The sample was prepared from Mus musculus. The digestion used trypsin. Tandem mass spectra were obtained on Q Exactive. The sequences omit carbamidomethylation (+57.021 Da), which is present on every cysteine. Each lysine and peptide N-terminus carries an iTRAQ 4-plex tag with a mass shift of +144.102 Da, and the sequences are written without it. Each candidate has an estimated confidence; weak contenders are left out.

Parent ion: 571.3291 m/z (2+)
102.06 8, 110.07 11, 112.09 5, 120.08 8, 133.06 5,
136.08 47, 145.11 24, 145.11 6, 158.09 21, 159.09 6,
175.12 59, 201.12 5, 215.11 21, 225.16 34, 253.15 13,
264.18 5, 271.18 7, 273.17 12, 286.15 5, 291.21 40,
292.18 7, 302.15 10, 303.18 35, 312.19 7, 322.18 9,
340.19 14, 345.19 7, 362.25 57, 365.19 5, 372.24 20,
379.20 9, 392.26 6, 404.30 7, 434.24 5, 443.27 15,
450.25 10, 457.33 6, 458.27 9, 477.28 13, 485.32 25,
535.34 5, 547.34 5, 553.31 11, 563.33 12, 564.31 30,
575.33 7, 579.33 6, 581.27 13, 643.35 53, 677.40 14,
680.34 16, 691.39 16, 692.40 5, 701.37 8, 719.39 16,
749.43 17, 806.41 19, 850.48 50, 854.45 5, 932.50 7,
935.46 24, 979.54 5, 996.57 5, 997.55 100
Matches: {"FTGLQYLR": "99%"}
Elemental formula: C51[13C]3H84N13[15N]O13 | Calculated monoisotopic mass: 1140.6413 Da | Share of listed intensity explained: 29% | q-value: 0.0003 | From protein: Lumican (Lum, P51885) | Position in protein: 228-235 | Protein's organism: Mus musculus | Precursor neutral mass: 1140.644 Da
What each peak is:
102.06 8 n/a, 110.07 11 n/a, 112.09 5 imm R-NH3, 120.08 8 imm F, 133.06 5 n/a,
136.08 47 imm Y, 145.11 24 cleaved tag, 145.11 6 n/a, 158.09 21 y1-NH3, 159.09 6 n/a,
175.12 59 y1, 201.12 5 n/a, 215.11 21 n/a, 225.16 34 n/a, 253.15 13 n/a,
264.18 5 a1, 271.18 7 y2-NH3, 273.17 12 n/a, 286.15 5 n/a, 291.21 40 n/a,
292.18 7 b1, 302.15 10 n/a, 303.18 35 n/a, 312.19 7 n/a, 322.18 9 n/a,
340.19 14 n/a, 345.19 7 n/a, 362.25 57 n/a, 365.19 5 n/a, 372.24 20 n/a,
379.20 9 n/a, 392.26 6 n/a, 404.30 7 n/a, 434.24 5 y3-NH3, 443.27 15 n/a,
450.25 10 b3, 457.33 6 n/a, 458.27 9 n/a, 477.28 13 n/a, 485.32 25 n/a,
535.34 5 a4, 547.34 5 n/a, 553.31 11 n/a, 563.33 12 b4, 564.31 30 n/a,
575.33 7 n/a, 579.33 6 y4, 581.27 13 n/a, 643.35 53 n/a, 677.40 14 n/a,
680.34 16 n/a, 691.39 16 b5, 692.40 5 y5, 701.37 8 n/a, 719.39 16 n/a,
749.43 17 y6, 806.41 19 n/a, 850.48 50 y7, 854.45 5 b6, 932.50 7 n/a,
935.46 24 n/a, 979.54 5 n/a, 996.57 5 n/a, 997.55 100 n/a